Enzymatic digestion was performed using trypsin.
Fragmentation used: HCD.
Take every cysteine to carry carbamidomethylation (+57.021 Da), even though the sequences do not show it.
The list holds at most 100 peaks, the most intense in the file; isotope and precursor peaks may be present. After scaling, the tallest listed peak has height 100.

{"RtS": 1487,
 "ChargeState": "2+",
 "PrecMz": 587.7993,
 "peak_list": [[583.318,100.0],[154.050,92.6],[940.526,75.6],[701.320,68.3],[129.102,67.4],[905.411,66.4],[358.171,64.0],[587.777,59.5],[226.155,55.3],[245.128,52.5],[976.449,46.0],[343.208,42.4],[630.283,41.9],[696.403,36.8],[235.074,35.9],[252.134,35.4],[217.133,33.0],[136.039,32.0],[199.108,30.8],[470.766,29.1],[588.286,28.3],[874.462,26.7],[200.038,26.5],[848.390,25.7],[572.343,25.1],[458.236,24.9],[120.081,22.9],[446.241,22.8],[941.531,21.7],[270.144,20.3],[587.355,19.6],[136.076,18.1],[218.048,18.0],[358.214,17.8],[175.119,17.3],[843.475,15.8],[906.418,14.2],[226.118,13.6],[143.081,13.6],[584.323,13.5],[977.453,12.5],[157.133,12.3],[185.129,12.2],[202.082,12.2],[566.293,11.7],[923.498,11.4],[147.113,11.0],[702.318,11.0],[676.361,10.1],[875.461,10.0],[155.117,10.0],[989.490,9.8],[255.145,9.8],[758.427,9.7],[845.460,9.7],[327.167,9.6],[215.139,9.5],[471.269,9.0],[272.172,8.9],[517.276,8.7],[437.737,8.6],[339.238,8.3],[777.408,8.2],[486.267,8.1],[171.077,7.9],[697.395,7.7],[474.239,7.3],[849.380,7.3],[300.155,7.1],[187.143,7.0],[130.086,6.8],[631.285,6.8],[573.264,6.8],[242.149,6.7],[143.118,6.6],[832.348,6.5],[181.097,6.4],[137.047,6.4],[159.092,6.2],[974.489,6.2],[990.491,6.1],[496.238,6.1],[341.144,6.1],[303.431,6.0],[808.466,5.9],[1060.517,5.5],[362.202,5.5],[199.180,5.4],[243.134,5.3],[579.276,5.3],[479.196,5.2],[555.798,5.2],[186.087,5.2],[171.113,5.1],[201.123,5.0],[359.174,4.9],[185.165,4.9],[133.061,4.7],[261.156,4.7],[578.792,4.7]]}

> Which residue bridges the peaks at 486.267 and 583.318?
Spacing 97.051 -> proline (P), residue mass 97.053.

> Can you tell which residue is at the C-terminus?
Residue: asparagine (N).

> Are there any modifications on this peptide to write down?
Yes, it is modified: oxidation on M2.

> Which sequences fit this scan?
SM[Oxidation]PFLPKPQN
Confidence: secure

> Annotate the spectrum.
133.061 y1, 358.171 y3, 486.267 y4, 583.318 y5, 696.403 y6, 843.475 y7, 940.526 y8, 470.766 y8^2, 235.074 b2, 479.196 b4, 341.144 y3-NH3, 566.293 y5-NH3, 923.498 y8-NH3, 171.077 b2-CH4SO, 555.798 parent-CH4SO^2, 578.792 parent-H2O^2, 339.238 int. LPK, 358.214 int. PFL, 120.081 imm(F), 359.174 y3 13C, 471.269 y8^2 13C, 584.323 y5 13C, 941.531 y8 13C

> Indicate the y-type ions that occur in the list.
y1, y3, y4, y5, y6, y7 and y8.